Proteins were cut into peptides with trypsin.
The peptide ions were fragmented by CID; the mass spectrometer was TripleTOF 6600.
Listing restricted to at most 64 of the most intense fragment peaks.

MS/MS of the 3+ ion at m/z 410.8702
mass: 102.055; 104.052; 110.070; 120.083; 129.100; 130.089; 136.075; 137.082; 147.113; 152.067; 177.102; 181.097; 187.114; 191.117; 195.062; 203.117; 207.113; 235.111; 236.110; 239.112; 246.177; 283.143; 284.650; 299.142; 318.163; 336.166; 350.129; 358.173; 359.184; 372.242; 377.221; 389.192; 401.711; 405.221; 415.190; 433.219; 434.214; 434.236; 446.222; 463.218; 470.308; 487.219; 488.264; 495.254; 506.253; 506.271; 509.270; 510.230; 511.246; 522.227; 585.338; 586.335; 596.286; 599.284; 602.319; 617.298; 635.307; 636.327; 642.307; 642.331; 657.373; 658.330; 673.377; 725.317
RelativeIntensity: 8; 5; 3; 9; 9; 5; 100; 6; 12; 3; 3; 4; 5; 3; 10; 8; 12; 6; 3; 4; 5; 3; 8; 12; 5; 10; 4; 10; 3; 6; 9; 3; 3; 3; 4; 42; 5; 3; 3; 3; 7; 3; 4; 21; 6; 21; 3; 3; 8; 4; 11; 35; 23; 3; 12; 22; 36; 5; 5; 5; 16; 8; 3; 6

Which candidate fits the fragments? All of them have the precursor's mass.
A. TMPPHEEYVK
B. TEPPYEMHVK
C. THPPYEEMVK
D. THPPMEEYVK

C. How many b and y ions does each candidate match? 2 for A, 2 for B, 11 for C and 5 for D.

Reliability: near certain
Ion assignments: 102.06 = immonium E, 104.05 = immonium M, 110.07 = immonium H, 130.09 = y(1)-NH3, 136.08 = immonium Y, 147.11 = y(1), 239.11 = b(2), 246.18 = y(2), 318.16 = y(5)^2+, 336.17 = b(3), 377.22 = y(3), 405.22 = a(4), 433.22 = b(4), 487.22 = int PPYE, 506.27 = y(4), 596.29 = b(5), 617.30 = y(5)-H2O, 635.31 = y(5), 725.32 = b(6)